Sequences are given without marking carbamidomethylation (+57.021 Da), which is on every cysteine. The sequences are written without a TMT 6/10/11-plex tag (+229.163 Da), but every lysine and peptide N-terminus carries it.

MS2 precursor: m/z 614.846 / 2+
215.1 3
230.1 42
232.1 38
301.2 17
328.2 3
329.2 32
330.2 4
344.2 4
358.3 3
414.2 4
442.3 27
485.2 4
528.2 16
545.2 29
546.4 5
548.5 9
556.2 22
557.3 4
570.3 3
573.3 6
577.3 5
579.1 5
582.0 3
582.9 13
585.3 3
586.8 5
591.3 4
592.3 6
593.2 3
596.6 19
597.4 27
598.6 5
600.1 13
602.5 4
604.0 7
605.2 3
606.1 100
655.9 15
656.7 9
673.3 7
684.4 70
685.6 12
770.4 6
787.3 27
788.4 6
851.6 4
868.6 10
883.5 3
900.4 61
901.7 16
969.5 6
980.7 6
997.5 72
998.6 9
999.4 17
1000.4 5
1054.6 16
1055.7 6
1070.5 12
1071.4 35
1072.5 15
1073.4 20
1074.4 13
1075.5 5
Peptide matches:
1. VLNQPSEGR	almost certain
PTMs: only the fixed ones; Elemental formula: C49[13C]4H90N15[15N]O17; Explained intensity: 61%; Backbone bonds with an ion: 7 of 8; From protein: Dendrin (Ddn, Q80TS7); Observed mass: 1227.677 Da; Residues the ladder does not order: P5-S6
Matched peaks: 215.1 (y_2-NH3); 232.1 (y_2); 301.2 (a_1); 329.2 (b_1); 344.2 (y_3-NH3); 414.2 (a_2); 442.3 (b_2); 528.2 (y_5-NH3 or a_3); 545.2 (y_5); 546.4 (y_5+i); 556.2 (b_3); 557.3 (b_3+i); 606.1 (precursor-H2O^2); 673.3 (y_6); 684.4 (b_4); 787.3 (y_7); 788.4 (y_7+i); 851.6 (b_6-NH3); 868.6 (b_6); 883.5 (y_8-NH3); 900.4 (y_8); 969.5 (a_7); 997.5 (b_7); 998.6 (b_7+i); 1054.6 (b_8); 1055.7 (b_8+i)

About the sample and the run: The study covers Homo sapiens and Mus musculus. Conditions of this sample: material: hippocampus; tmt channels: Ubqln2 knockout and wild type littermates mixed; method: TMT10-plex SPS-MS3, Orbitrap Fusion; fraction: 3. Protease: trypsin. MS/MS fragmentation: CID. MS2 resolution: low (0.5 m/z tolerance).